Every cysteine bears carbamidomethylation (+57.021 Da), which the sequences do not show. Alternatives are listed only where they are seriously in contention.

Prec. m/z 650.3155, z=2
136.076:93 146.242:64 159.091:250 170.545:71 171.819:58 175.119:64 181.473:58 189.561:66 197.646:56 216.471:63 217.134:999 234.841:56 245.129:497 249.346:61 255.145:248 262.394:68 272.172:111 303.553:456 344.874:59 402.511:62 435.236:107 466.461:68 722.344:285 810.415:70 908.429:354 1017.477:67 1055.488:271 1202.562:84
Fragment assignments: 175.119 is y1 +R, 272.172 is y2 +P, 435.236 is y3 +Y, 722.344 is y6 +GTE, 908.429 is y7 +W, 1055.488 is y8 +F, 1202.562 is y9 +F, 245.129 is b2 +PF, 255.145 is y2-17, 217.134 is a2, 136.076 is immonium Y, 159.091 is immonium W
Call: PFFWGTEYPR (0.99)
Modified residues: none; Theoretical neutral mass: 1298.6084 Da; Mass error: +6.2 ppm; Share of listed intensity explained: 71%; Protein match: Phosphate regulating endopeptidase X-linked (PHEX, F6ZQA0); Protein positions: 558-567; Stretches of unproven order: G5-E7

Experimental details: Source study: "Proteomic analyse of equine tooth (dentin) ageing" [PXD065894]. The sample material stems from Equus caballus. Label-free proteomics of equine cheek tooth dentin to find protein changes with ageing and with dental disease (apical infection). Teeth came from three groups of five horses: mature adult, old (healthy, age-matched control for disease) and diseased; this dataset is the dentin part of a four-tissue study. Experimental condition: material: dentin. Enzymatic digestion was performed using trypsin. Data acquired on Q Exactive HF.